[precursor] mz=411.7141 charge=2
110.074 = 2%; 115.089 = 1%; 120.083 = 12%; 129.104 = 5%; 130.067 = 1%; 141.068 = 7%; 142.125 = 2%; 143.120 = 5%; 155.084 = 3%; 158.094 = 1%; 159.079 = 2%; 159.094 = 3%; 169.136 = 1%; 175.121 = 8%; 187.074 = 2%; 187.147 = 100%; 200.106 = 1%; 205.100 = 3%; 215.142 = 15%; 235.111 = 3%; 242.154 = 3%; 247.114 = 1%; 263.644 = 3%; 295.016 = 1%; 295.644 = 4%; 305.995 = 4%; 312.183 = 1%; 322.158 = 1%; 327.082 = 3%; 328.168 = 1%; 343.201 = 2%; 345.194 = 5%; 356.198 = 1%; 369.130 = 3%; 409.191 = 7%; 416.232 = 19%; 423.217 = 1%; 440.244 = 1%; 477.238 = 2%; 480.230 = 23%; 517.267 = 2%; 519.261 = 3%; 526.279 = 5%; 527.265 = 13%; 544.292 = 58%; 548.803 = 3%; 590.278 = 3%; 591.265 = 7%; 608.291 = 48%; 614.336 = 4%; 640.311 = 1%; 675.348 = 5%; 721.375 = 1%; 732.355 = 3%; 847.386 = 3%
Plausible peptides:
1. TLQASM[+15.9949]R, confident
Mods: oxidation on M6
Chemical formula: C32H59N11O12S
Matched intensity: 75%
Order not fixed by the main ion series: none
Interpreted peaks: 187.147 -> a(2), 544.292 -> y(5)-CH4SO, 608.291 -> y(5), 480.230 -> y(4), 416.232 -> y(4)-CH4SO, 215.142 -> b(2), 175.121 -> y(1), 591.265 -> y(5)-NH3, 409.191 -> y(3), 141.068 -> internal AS-H2O, 345.194 -> y(3)-CH4SO, 295.644 -> y(5)-H2O++, 242.154 -> internal LQ, 590.278 -> y(5)-H2O, 159.079 -> internal AS, 343.201 -> b(3), 200.106 -> internal QA, 322.158 -> y(2), 721.375 -> y(6), 158.094 -> y(1)-NH3

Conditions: The sample was obtained from Homo sapiens. For digestion, trypsin was used. The fragments were produced by HCD.